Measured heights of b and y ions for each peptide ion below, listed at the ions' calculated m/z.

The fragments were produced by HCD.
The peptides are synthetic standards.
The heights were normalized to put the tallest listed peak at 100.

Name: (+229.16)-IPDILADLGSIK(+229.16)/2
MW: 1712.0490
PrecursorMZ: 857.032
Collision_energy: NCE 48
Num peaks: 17
343.2543 100 b1
376.2757 72 y1
440.3070 2 b2
489.3598 19 y2
555.3340 68 b3
576.3918 16 y3
633.4133 26 y4
668.4180 11 b4
746.4974 22 y5
781.5021 5 b5
852.5392 1 b6
861.5243 8 y6
932.5614 7 y7
967.5662 8 b7
1045.6455 4 y8
1158.7295 2 y9
1370.8092 4 y11

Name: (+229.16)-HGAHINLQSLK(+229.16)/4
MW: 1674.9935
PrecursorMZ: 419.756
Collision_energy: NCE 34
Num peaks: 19
184.1182 2 b1^2
245.1835 1 y2^2
287.1627 10 b6^3
316.6769 44 b4^2
324.8574 3 b7^3
367.2291 4 b1
373.2190 20 b5^2
376.2757 100 y1
424.2506 3 b2
430.2404 99 b6^2
486.7825 31 b7^2
489.3598 19 y2
495.2877 27 b3
550.8118 7 b8^2
576.3918 27 y3
594.3278 2 b9^2
632.3466 16 b4
745.4307 4 b5
859.4736 2 b6

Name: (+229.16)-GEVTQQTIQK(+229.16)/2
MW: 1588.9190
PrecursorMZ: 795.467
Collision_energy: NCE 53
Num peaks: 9
287.1917 44 b1
376.2757 17 y1
416.2343 100 b2
504.3343 7 y2
515.3027 28 b3
616.3503 13 b4
718.4661 2 y4
744.4089 9 b5
872.4675 4 b6

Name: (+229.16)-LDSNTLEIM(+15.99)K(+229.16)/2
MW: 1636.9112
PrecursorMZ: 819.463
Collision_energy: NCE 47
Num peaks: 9
343.2543 41 b1
376.2757 48 y1
458.2812 100 b2
545.3132 22 b3
659.3562 44 b4
760.4039 38 b5
873.4879 22 b6
1002.5305 23 b7
1115.6146 3 b8

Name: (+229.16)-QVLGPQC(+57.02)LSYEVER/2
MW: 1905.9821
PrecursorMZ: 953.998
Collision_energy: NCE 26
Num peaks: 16
175.1190 43 y1
358.2288 79 b1
403.2299 14 y3
457.2972 86 b2
570.3813 100 b3
627.4027 43 b4
782.3679 14 y6
852.5141 7 b6
1012.5447 7 b7
1125.6288 14 b8
1280.5940 36 y10
1337.6155 86 y11
1450.6995 50 y12
1504.7667 14 b11
1549.7679 29 y13
1732.8777 14 b13

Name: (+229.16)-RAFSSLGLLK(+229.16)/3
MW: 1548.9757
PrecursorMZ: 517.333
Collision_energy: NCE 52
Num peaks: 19
193.6393 25 b1^2
229.1579 6 b2^2
302.6920 6 b3^2
346.2081 10 b4^2
376.2757 100 y1
386.2713 21 b1
389.7241 17 b5^2
446.2661 5 b6^2
457.3084 5 b2
474.7769 9 b7^2
489.3598 51 y2
602.4438 4 y3
604.3768 3 b3
659.4653 13 y4
691.4089 5 b4
772.5494 1 y5
778.4409 7 b5
891.5250 4 b6
948.5464 8 b7

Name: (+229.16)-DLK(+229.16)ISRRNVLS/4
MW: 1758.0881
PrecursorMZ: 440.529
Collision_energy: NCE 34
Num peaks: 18
106.0499 29 y1
219.1339 11 y2
345.1971 74 b1
391.2570 13 b6^3
408.2732 89 b3^2
416.2434 5 y7^2
434.6120 5 y9^3
443.2906 32 b7^3
458.2812 5 b2
464.8152 16 b4^2
472.3067 100 y10^3
472.7854 3 y8^2
481.3050 16 b8^3
508.3312 21 b5^2
514.3278 21 b9^3
552.0225 5 b10^3
586.3818 3 b6^2
588.3464 3 y5

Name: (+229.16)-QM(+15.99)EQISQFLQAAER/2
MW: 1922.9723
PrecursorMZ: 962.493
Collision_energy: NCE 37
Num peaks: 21
175.1190 70 y1
304.1616 6 y2
358.2288 91 b1
375.1987 12 y3
446.2358 24 y4
505.2642 6 b2
574.2944 15 y5
634.3068 6 b3
687.3784 15 y6
762.3654 24 b4
834.4468 18 y7
875.4494 15 b5
962.4814 100 b6
1049.5375 55 y9
1090.5400 9 b7
1162.6215 30 y10
1237.6084 6 b8
1290.6801 24 y11
1350.6925 3 b9
1419.7227 21 y12
1566.7581 3 y13

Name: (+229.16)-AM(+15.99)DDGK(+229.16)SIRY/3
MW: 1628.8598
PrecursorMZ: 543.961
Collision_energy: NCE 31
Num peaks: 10
182.0812 4 y1
301.2073 4 b1
476.7925 100 y6^2
534.3060 73 y7^2
546.7916 8 b6^2
563.2697 15 b3
590.3076 8 b7^2
591.8195 8 y8^2
646.8497 8 b8^2
678.2966 19 b4

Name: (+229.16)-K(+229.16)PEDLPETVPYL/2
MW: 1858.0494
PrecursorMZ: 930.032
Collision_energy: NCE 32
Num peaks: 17
295.1652 27 y2
392.2180 65 y3
491.2864 4 y4
569.8472 8 b6^2
587.4281 37 b1
634.3685 54 b7^2
684.8924 100 b8^2
734.4266 38 b9^2
782.9530 2 b10^2
813.5234 3 b3
818.4294 1 y7
864.4846 1 b11^2
928.5504 33 b4
1041.6345 20 b5
1267.7299 4 b7
1368.7775 8 b8
1467.8459 8 b9

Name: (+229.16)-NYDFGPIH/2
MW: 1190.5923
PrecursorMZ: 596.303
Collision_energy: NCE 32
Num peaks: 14
156.0768 97 y1
269.1608 2 y2
344.2131 6 b1
366.2136 7 y3
423.2350 6 y4
507.2765 5 b2
570.3035 14 y5
622.3034 64 b3
685.3304 1 y6
769.3718 19 b4
826.3933 100 b5
848.3937 1 y7
923.4460 24 b6
1036.5302 63 b7